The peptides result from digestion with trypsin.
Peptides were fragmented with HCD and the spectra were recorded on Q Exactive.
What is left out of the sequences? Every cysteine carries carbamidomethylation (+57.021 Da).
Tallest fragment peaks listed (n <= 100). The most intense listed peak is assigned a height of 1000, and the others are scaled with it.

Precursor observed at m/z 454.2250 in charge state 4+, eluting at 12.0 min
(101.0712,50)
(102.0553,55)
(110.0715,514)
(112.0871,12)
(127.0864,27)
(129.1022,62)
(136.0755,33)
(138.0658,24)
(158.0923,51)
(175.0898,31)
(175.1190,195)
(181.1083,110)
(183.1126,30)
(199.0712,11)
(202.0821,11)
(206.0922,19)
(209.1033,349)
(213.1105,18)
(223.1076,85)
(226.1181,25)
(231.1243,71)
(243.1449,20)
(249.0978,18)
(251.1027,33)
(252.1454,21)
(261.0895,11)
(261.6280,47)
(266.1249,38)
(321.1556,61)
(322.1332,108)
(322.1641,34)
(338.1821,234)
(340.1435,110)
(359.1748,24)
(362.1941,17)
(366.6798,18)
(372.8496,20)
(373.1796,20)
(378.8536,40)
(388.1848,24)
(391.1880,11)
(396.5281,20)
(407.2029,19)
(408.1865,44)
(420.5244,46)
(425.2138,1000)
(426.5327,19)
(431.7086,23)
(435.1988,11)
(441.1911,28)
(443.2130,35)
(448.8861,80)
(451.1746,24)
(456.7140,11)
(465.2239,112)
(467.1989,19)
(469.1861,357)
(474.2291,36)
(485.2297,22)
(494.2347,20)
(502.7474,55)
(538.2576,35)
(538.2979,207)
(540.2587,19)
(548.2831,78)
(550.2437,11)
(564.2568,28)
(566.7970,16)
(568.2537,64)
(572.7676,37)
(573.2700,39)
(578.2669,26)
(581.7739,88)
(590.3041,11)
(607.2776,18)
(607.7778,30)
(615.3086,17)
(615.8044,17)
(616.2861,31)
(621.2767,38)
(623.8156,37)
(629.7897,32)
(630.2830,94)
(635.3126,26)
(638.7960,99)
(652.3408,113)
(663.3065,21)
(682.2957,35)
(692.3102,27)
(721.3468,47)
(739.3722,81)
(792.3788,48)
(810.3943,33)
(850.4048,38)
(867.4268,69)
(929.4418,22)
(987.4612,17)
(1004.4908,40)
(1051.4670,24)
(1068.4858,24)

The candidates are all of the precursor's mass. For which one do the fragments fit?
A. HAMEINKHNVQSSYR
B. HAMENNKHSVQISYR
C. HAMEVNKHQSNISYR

C

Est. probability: 99%
Annotated peaks: Q immonium = 101.0712, E immonium = 102.0553, H immonium = 110.0715, R-NH3 immonium = 112.0871, Y immonium = 136.0755, y1-NH3 = 158.0923, y1 = 175.1190, a2 = 181.1083, int(SN) = 202.0821, b2 = 209.1033, y3++ = 213.1105, int(SY-CO) = 223.1076, int(NK) = 243.1449, int(SY) = 251.1027, int(ME) = 261.0895, int(HQ) = 266.1249, y2-NH3 = 321.1556, b3-H2O = 322.1332, y2 = 338.1821, b3 = 340.1435, b9+++ = 359.1748, b10+++ = 388.1848, y3-H2O = 407.2029, y3-NH3 = 408.1865, y3 = 425.2138, a4 = 441.1911, b4-H2O = 451.1746, b8-H2O++ = 465.2239, int(HQSN) = 467.1989, b4 = 469.1861, b8++ = 474.2291, y8-NH3++ = 494.2347, y8++ = 502.7474, b9++ = 538.2576, y4 = 538.2979, a5 = 540.2587, b5-H2O = 550.2437, y9++ = 566.7970, b5 = 568.2537, b10-H2O++ = 572.7676, b10-H2O++ M+1 = 573.2700, b10++ = 581.7739, y10-NH3++ = 615.3086, y10-NH3++ M+1 = 615.8044, y10++ = 623.8156, b11-H2O++ = 629.7897, b11-NH3++ = 630.2830, y5-NH3 = 635.3126, b11++ = 638.7960, y5 = 652.3408, b6 = 682.2957, y6 = 739.3722, b7-H2O = 792.3788, b7 = 810.3943, y7-NH3 = 850.4048, y7 = 867.4268, b8-H2O = 929.4418, y8-NH3 = 987.4612, y8 = 1004.4908